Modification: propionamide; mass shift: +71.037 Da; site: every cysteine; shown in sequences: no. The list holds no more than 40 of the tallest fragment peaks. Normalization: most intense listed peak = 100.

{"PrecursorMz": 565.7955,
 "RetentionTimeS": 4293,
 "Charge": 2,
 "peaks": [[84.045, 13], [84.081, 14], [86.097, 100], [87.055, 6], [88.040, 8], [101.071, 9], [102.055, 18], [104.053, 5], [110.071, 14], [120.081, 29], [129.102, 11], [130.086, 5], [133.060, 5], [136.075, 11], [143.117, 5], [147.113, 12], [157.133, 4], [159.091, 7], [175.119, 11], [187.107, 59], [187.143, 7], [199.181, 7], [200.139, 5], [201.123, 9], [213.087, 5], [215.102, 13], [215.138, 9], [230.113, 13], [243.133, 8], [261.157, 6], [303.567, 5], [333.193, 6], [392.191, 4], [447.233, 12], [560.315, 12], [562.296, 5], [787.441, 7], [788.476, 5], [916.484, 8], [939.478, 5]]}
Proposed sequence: DVENILNWK
ID confidence: high, 99%
Formula: C51H79N13O16 | Mass error: -0.3 ppm | Matched intensity: 63% | Protein: Cytoplasmic aconitate hydratase (ACO1, Q0VCU1) | Taxon: Bos taurus | Cleavage: one end was not made by the enzyme | Residues whose order the peaks leave open: D1-V2, N4-I5
Labelled peaks: 84.045: E-H2O immonium, 84.081: K-NH3 immonium, 86.097: L/I immonium, 87.055: N immonium, 88.040: a1, 102.055: E immonium, 129.102: y1-H2O, 130.086: y1-NH3, 147.113: y1, 159.091: W immonium, 187.107: a2, 215.102: b2, 333.193: y2, 447.233: y3, 560.315: y4, 787.441: y6, 916.484: y7

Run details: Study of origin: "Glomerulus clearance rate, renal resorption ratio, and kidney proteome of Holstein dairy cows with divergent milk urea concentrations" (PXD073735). The specimen is from Bos taurus. Sample conditions: strain: German Holstein; material: kidney cortex and medulla; medium: total mixed ration, 15% crude protein. Proteolysis: trypsin. Which instrument? Q Exactive HF.